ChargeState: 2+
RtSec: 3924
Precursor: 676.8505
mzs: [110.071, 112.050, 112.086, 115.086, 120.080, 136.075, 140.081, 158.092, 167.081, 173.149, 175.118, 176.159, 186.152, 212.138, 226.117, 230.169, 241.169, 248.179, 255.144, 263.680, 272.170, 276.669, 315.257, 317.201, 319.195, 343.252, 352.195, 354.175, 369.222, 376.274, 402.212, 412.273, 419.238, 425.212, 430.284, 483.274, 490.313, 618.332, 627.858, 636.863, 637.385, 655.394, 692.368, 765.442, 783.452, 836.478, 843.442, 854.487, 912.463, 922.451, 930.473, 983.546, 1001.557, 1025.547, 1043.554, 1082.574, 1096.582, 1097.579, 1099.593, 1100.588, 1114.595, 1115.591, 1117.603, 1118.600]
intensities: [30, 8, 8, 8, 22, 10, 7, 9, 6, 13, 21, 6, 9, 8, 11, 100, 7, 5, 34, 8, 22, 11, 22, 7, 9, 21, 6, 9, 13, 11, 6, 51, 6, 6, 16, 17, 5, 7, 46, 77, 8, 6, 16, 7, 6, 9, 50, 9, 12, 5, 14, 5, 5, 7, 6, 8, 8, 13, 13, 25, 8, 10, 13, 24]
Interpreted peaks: {"175.118": "y1 +R", "272.170": "y2 +P", "419.238": "y3 +F", "618.332": "y5 +QA", "843.442": "y7 +PQ", "343.252": "b1 +[+229.1629]-L", "158.092": "y1-17", "255.144": "y2-17", "402.212": "y3-17", "912.463": "y8-98", "412.273": "b2-98", "637.385": "b4-98", "765.442": "b5-98", "836.478": "b6-98", "983.546": "b7-98", "315.257": "a1", "627.858": "prec-98^2", "354.175": "internal PQQ", "425.212": "internal PQQA", "112.086": "R-17 immonium", "120.080": "F immonium", "230.169": "whole tag"}
Sequences that fit:
  [+229.1629]-LS[+79.9663]PQQAFPR - 99%
Molecular formula: C55[13C]4H95N15[15N]O18P
Error: +0.9 ppm
Explained intensity: 49%
Source protein: Brain-enriched guanylate kinase-associated protein (BEGAIN, Q9BUH8)
Taxon: Homo sapiens

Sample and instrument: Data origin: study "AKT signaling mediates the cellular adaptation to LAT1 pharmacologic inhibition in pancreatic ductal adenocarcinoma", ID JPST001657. The sample derives from Homo sapiens. Enzymatic digestion was performed using trypsin. Measured on Q Exactive.